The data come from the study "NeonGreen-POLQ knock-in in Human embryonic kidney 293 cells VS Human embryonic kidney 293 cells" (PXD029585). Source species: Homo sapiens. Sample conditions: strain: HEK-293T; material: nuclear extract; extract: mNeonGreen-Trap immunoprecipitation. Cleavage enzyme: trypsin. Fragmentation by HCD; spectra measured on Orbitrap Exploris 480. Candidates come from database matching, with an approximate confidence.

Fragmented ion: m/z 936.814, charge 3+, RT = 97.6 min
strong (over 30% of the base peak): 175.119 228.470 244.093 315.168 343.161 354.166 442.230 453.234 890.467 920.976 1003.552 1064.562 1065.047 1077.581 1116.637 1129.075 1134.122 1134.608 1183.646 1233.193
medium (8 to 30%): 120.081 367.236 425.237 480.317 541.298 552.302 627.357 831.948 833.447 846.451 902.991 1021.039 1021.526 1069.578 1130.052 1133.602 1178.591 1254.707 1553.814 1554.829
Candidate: (pyro)-QLEVVESSIPSVGLVEENEDRLIDR
P(correct): 0.90
Next best: none found
Elemental formula: C120H198N32O45; Bond coverage: 7 of 24; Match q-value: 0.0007; From protein: Nesprin-1 (SYNE1, Q8NF91); Residues: 6704-6728; Taxon: Homo sapiens; Neutral mass: 2807.420 Da
Peak labels: 175.119: y(1); 354.166: b(3); 425.237: a(4); 453.234: b(4); 552.302: b(5); 920.976: y(16)++; 1021.039: y(18)++; 1064.562: y(19)++; 1129.075: y(20)++; 1178.591: y(21)++